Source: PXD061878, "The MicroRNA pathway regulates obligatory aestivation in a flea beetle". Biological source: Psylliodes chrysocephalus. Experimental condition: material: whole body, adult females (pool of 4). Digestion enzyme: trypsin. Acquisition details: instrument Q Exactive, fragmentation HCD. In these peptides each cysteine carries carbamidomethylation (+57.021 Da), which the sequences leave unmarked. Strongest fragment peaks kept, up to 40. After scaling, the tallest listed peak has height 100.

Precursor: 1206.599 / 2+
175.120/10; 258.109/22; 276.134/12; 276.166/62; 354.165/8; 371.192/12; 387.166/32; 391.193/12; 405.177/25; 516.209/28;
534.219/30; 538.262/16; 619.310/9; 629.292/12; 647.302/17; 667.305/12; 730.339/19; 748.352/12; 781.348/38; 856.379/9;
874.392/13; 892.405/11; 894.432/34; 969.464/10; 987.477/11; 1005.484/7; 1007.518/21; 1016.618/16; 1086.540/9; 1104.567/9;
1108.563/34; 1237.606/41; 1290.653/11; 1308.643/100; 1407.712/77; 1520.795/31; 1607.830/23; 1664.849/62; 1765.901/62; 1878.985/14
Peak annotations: [(175.120, "y1 +R"), (276.166, "y2 +T"), (391.193, "y3 +D"), (538.262, "y4 +F"), (667.305, "y5 +E"), (781.348, "y6 +N"), (894.432, "y7 +L"), (1007.518, "y8 +L"), (1108.563, "y9 +T"), (1237.606, "y10 +E"), (619.310, "y10^2+"), (1308.643, "y11 +A"), (1407.712, "y12 +V"), (1520.795, "y13 +L"), (1607.830, "y14 +S"), (1664.849, "y15 +G"), (1765.901, "y16 +T"), (1878.985, "y17 +L"), (405.177, "b3 +EFQ"), (534.219, "b4 +E"), (647.302, "b5 +L"), (748.352, "b6 +T"), (892.405, "b8 +GS"), (1005.484, "b9 +L"), (1104.567, "b10 +V"), (387.166, "b3-H2O"), (516.209, "b4-H2O"), (629.292, "b5-H2O"), (730.339, "b6-H2O"), (874.392, "b8-H2O"), (987.477, "b9-H2O"), (1086.540, "b10-H2O"), (258.109, "QE internal"), (276.134, "FQ internal"), (371.192, "QEL internal")]
Candidates, best first:
#1 EFQELTGSLVAETLLNEFDTR: 0.99
Chemical formula: C106H166N26O38 | Intensity explained: 95% | From protein: Glutamate synthase [NADH] (PSYICH_LOCUS5645, A0A9P0GCQ0) | Protein positions: 1460-1480 | Neutral mass: 2411.183 Da